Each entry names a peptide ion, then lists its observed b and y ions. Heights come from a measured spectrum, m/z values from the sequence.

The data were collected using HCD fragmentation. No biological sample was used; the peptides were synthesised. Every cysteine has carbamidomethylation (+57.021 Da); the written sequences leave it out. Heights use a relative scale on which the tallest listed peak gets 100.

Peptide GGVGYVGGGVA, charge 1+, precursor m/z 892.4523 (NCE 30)
1) 189.123 [6] = y2
2) 214.119 [14] = b3
3) 271.140 [97] = b4
4) 303.166 [8] = y4
5) 360.188 [18] = y5
6) 434.203 [100] = b5
7) 459.256 [45] = y6
8) 533.272 [41] = b6
9) 590.293 [16] = b7
10) 622.320 [9] = y7
11) 647.315 [9] = b8
12) 679.341 [8] = y8
13) 704.336 [22] = b9
14) 803.405 [21] = b10

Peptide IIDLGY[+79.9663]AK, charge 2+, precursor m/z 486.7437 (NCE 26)
1) 218.150 [1] = y2
2) 227.175 [20] = b2
3) 342.202 [13] = b3
4) 430.202 [2] = y7++
5) 461.180 [2] = y3
6) 518.201 [21] = y4
7) 631.285 [18] = y5
8) 746.312 [100] = y6
9) 859.396 [15] = y7

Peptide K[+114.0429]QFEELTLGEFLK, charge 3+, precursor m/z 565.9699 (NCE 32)
1) 147.113 [14] = y1
2) 260.197 [16] = y2
3) 353.710 [6] = y6++
4) 371.204 [8] = b2
5) 407.265 [13] = y3
6) 495.748 [12] = b7++
7) 518.272 [7] = b3
8) 593.329 [100] = y5
9) 647.315 [13] = b4
10) 706.413 [57] = y6
11) 776.357 [56] = b5
12) 807.461 [57] = y7
13) 889.441 [19] = b6
14) 920.545 [5] = y8
15) 990.489 [15] = b7

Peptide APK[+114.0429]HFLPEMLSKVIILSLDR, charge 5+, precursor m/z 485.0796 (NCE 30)
1) 175.119 [17] = y1
2) 202.119 [2] = y3++
3) 245.635 [5] = y4++
4) 290.146 [18] = y2
5) 302.177 [2] = y5++
6) 348.185 [3] = b5++
7) 403.230 [28] = y3
8) 404.727 [18] = b6++
9) 411.235 [3] = b3
10) 453.253 [4] = b7++
11) 490.262 [100] = y4
12) 498.603 [1] = b12+++
13) 506.297 [2] = y13+++
14) 517.775 [9] = b8++
15) 531.625 [4] = b13+++
16) 548.294 [5] = b4
17) 569.320 [4] = b14+++
18) 572.358 [2] = y10++
19) 583.295 [8] = b9++
20) 603.346 [22] = y5
21) 639.837 [10] = b10++
22) 683.353 [8] = b11++
23) 695.362 [6] = b5
24) 716.430 [2] = y6
25) 747.400 [10] = b12++
26) 796.935 [25] = b13++
27) 808.446 [28] = b6
28) 853.477 [24] = b14++
29) 910.019 [3] = b15++
30) 928.583 [1] = y8
31) 1034.542 [2] = b8
32) 1165.582 [3] = b9
33) 1278.666 [3] = b10
34) 1365.698 [1] = b11

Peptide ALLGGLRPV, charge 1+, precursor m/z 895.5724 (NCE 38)
1) 185.128 [42] = b2
2) 215.139 [100] = y2
3) 298.213 [12] = b3
4) 355.234 [8] = b4
5) 371.240 [12] = y3
6) 412.255 [55] = b5
7) 484.324 [4] = y4
8) 525.340 [14] = b6
9) 541.346 [6] = y5
10) 598.367 [10] = y6
11) 681.441 [85] = b7
12) 711.451 [7] = y7
13) 778.493 [6] = b8

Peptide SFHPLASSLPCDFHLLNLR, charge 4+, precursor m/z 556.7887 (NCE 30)
1) 175.119 [2] = y1
2) 288.203 [2] = y2
3) 327.174 [2] = b6++
4) 372.167 [11] = b3
5) 383.240 [3] = y6++
6) 402.246 [5] = y3
7) 414.206 [2] = b8++
8) 428.889 [22] = y10+++
9) 456.774 [4] = y7++
10) 514.288 [3] = y8++
11) 515.330 [10] = y4
12) 582.303 [5] = b5
13) 594.303 [17] = y9++
14) 628.414 [11] = y5
15) 642.830 [100] = y10++
16) 653.341 [8] = b6
17) 699.372 [3] = y11++
18) 740.373 [3] = b7
19) 765.473 [8] = y6
20) 827.405 [13] = b8
21) 912.541 [5] = y7
22) 1027.568 [7] = y8
23) 1187.599 [3] = y9

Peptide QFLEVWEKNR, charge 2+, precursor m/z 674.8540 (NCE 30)
1) 175.119 [6] = y1
2) 276.134 [29] = b2
3) 389.218 [19] = b3
4) 416.227 [11] = y6++
5) 417.257 [21] = y3
6) 480.749 [9] = y7++
7) 518.261 [9] = b4
8) 537.291 [10] = y8++
9) 546.299 [25] = y4
10) 610.825 [10] = y9++
11) 617.329 [6] = b5
12) 732.379 [100] = y5
13) 831.447 [64] = y6
14) 960.490 [71] = y7
15) 1073.574 [81] = y8

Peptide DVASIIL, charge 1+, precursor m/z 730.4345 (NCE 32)
1) 215.103 [100] = b2
2) 245.186 [30] = y2
3) 286.140 [65] = b3
4) 373.172 [78] = b4
5) 486.256 [19] = b5